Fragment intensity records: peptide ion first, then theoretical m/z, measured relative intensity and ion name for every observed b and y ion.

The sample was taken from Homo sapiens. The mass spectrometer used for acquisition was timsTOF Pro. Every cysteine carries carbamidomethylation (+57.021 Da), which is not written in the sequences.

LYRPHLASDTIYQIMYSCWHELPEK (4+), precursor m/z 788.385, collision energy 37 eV
373.208 / 47 y3
390.729 / 100 b6++
486.292 / 23 y4
527.277 / 70 b9++
577.801 / 75 b10++
615.335 / 28 y5
667.367 / 47 b5
674.803 / 36 y10++
715.875 / 14 b12++
942.426 / 59 y14++
1053.548 / 11 b9
1098.504 / 37 y8
1150.522 / 23 y18++
1154.595 / 14 b10
1185.536 / 11 y9
1267.679 / 16 b11
1348.599 / 52 y10
1479.640 / 37 y11
1558.801 / 11 b13

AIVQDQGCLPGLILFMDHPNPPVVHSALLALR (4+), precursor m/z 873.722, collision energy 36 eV
185.128 / 87 b2
284.197 / 18 b3
412.255 / 90 b4
440.772 / 100 y8++
472.324 / 97 y4
527.282 / 95 b5
585.408 / 75 y5
588.367 / 80 y11++
636.893 / 80 y12++
655.341 / 75 b6
656.445 / 66 y6
712.362 / 84 b7
742.441 / 66 y14++
743.477 / 16 y7
810.970 / 57 y15++
872.393 / 31 b8
880.536 / 71 y8
934.004 / 74 y17++
979.605 / 41 y9
985.477 / 43 b9
1007.538 / 69 y18++
1064.080 / 34 y19++
1082.530 / 48 b10
1110.551 / 36 b20++
1120.622 / 93 y20++
1139.551 / 20 b11
1177.164 / 71 y21++
1205.675 / 90 y22++
1254.201 / 87 y23++
1257.138 / 16 b23++
1272.779 / 87 y12
1310.743 / 71 y24++
1419.270 / 62 y26++

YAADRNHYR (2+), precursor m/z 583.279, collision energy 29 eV
338.182 / 78 y2
475.241 / 100 y3
577.273 / 72 b5
589.284 / 59 y4
691.316 / 29 b6
828.375 / 91 b7
991.438 / 23 b8

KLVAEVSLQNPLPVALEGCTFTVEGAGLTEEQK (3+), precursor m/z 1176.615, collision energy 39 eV
341.255 / 88 b3
404.214 / 100 y3
533.257 / 27 y4
634.304 / 80 y5
804.410 / 12 y7
840.519 / 65 b8
901.525 / 31 b17++
932.468 / 91 y9
968.578 / 34 b9
1010.051 / 27 b19++
1020.483 / 82 y19++
1060.575 / 59 b20++
1061.511 / 12 y10
1082.620 / 30 b10
1118.544 / 65 y21++
1134.109 / 62 b21++
1184.633 / 72 b22++
1234.167 / 59 b23++
1261.627 / 70 y12
1280.634 / 92 y24++
1292.757 / 30 b12
1298.688 / 31 b24++
1327.199 / 68 b25++
1362.718 / 16 b26++
1391.228 / 76 b27++
1408.695 / 82 y13
1444.721 / 58 y27++
1447.770 / 59 b28++
1498.294 / 32 b29++
1562.815 / 74 b30++
1627.337 / 65 b31++
1691.366 / 14 b32++

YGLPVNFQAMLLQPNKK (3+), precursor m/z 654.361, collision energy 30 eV
486.289 / 12 y8++
486.303 / 24 y4
614.362 / 12 y5
659.371 / 51 y11++
727.446 / 26 y6
814.453 / 100 y14++
840.530 / 46 y7
919.467 / 20 b8
1170.666 / 21 y10

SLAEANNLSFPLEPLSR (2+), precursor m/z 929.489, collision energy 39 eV
472.240 / 48 b5
472.288 / 86 y4
601.330 / 86 y5
811.467 / 20 y7
900.442 / 80 b9
958.536 / 77 y8
1045.568 / 98 y9
1257.647 / 64 b12
1272.695 / 100 y11
1386.690 / 66 b13
1386.738 / 70 y12

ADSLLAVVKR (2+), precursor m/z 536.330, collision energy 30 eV
274.103 / 35 b3
303.214 / 25 y2
387.187 / 23 b4
402.282 / 15 y3
500.271 / 34 b5
501.351 / 24 y4
571.309 / 4 b6
572.388 / 100 y5
670.377 / 6 b7
685.472 / 65 y6
798.556 / 16 y7
885.588 / 19 y8
1000.615 / 26 y9